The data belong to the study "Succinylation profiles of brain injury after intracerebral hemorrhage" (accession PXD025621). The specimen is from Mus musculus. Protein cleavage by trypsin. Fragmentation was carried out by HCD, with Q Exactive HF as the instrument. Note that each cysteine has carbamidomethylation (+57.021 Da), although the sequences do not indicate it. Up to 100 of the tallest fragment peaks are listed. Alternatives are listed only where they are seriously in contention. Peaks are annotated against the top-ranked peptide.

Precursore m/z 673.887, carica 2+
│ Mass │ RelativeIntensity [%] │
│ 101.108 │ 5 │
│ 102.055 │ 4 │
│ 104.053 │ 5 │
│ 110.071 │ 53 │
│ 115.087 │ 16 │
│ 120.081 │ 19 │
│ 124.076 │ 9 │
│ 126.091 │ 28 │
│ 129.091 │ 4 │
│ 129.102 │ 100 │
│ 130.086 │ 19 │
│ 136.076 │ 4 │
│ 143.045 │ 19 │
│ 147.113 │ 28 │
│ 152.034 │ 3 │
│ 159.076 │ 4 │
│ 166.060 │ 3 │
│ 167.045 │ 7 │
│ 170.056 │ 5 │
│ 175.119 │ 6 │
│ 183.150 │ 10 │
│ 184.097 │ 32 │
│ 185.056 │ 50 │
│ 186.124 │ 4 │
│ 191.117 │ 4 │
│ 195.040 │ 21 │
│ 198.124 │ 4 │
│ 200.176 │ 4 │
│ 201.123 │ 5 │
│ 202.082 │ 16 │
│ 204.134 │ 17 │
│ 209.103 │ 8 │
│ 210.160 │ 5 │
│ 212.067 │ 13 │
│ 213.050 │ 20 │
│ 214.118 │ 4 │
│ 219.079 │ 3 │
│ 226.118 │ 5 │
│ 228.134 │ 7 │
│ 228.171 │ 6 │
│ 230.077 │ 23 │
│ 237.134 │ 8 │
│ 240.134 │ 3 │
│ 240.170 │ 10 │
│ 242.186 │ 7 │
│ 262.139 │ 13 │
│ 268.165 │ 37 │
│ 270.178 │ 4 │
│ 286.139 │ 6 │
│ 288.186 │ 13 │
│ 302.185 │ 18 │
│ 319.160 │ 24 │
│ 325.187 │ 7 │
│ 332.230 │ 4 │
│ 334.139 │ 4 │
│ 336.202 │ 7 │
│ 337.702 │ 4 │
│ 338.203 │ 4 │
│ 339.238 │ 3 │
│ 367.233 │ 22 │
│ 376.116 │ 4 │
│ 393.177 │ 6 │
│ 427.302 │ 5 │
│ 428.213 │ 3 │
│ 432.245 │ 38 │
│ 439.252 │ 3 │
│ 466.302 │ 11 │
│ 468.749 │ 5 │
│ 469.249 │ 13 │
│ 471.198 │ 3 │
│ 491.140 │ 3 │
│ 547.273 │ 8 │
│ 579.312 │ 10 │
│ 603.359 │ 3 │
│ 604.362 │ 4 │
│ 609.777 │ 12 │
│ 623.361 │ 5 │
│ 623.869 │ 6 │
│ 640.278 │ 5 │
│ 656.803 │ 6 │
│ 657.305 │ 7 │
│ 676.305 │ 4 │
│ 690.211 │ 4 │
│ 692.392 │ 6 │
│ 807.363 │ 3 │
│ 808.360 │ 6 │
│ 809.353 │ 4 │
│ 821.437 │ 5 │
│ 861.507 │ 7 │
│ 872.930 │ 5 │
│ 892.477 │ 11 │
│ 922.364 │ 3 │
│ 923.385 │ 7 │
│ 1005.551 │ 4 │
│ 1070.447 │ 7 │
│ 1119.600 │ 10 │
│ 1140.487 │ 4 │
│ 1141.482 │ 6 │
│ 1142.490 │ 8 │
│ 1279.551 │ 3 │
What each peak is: 129.102: y(1)-H2O, 432.245: y(3), 147.113: y(1), 120.081: immonium F, 130.086: y(1)-NH3, 204.134: y(2), 892.477: y(7), 579.312: y(4), 1119.600: y(9), 325.187: b(3)-NH3, 692.392: y(5), 228.171: b(2), 101.108: a(1), 210.160: b(2)-H2O, 821.437: y(6), 200.176: a(2), 102.055: immonium E, 186.124: y(2)-H2O, 1005.551: y(8)
First choice: KVNLAELFK[Succinyl]GK (0.99)
PTMs: succinylation on K9 | Formula: C62H103N15O18 | Calculated monoisotopic mass: 1345.7606 Da | Cleavages seen: 9 of 10 | Protein: Peroxiredoxin-5, mitochondrial (Prdx5, P99029) | Species: Mus musculus